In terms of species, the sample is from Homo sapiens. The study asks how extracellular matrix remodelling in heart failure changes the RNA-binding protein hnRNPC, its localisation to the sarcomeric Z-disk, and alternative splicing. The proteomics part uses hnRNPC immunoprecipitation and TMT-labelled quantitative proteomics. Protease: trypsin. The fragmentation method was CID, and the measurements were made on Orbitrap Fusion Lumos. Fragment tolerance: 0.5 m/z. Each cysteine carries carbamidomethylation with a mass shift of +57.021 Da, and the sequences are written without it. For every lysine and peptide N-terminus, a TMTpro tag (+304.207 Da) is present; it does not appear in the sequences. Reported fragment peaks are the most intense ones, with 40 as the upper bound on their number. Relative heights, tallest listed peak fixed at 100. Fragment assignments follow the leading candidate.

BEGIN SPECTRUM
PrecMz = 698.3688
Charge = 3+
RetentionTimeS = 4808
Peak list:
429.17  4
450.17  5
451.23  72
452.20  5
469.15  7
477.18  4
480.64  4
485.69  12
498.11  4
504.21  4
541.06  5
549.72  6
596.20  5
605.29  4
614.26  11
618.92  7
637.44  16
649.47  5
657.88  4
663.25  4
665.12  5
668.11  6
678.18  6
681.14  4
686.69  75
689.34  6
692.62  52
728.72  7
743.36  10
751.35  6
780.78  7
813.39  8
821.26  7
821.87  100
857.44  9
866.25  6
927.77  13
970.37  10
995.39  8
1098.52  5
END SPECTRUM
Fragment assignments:
- y1+, 451.23
- y1+ 13C, 452.20
- b6++, 485.69
- b7++, 549.72
- b3+, 596.20
- b8++, 614.26
- y7++, 618.92
- y2+, 637.44
- precursor-H2O+++, 692.62
- b4+, 743.36
- y3+, 751.35
- b11++, 821.87
- b5+, 857.44
- y4+, 866.25
- b6+, 970.37
- y5+, 995.39
- b7+, 1098.52
Peptide matches: {"SGFFNLQEDNWK": 0.99}
Mass error: -1.4 ppm | Intensity explained: 63% | Backbone bonds with an ion: 9 of 11 | Species: Homo sapiens | Order taken from the database: S1-F3